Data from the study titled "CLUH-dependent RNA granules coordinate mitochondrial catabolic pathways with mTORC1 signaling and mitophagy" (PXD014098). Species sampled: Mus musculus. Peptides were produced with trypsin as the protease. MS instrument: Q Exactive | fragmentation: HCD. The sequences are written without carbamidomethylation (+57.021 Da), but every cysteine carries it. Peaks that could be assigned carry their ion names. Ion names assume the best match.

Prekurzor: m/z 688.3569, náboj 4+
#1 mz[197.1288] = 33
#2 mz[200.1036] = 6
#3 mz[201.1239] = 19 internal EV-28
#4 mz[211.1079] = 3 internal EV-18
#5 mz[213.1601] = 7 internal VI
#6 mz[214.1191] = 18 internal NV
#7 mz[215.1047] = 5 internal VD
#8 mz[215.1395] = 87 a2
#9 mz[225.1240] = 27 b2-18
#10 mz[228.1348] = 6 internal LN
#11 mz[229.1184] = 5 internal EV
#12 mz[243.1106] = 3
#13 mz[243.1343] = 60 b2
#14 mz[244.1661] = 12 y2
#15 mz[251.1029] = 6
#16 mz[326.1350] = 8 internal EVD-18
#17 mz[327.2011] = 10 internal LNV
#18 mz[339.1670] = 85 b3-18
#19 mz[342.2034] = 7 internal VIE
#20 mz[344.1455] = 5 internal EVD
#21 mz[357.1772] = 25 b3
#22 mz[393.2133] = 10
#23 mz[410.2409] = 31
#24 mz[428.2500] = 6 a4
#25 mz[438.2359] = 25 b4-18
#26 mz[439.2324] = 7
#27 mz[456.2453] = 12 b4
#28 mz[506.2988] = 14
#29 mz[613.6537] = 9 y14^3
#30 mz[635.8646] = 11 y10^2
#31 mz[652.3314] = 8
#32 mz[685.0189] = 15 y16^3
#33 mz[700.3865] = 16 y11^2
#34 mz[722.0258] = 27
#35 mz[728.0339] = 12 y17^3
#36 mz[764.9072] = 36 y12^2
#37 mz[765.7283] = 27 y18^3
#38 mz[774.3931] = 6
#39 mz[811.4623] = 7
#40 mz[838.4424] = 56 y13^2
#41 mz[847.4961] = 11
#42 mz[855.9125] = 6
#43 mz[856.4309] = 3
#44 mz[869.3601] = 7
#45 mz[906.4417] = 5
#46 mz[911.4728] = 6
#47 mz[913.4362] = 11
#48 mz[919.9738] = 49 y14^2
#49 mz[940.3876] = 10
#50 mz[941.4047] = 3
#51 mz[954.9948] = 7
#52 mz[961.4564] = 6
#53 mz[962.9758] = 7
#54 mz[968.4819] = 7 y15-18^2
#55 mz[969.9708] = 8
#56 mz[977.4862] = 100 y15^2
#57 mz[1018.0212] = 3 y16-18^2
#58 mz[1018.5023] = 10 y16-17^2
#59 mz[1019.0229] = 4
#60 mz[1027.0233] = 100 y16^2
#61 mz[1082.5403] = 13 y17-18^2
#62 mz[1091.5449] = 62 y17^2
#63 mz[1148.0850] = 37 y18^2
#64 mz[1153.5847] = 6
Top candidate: ELNVIEVDYFEEAVRYMLRHPK (0.99)
Theoretical neutral mass: 2749.3898 Da
Explained intensity: 79%
Bond coverage: 12 of 21
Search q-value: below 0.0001
Source protein: Peroxisomal succinyl-coenzyme A thioesterase (Acot4, Q8BWN8)
Species: Mus musculus
Neutral mass: 2749.398 Da
Order taken from the database: E1-L2, A13-H20, P21-K22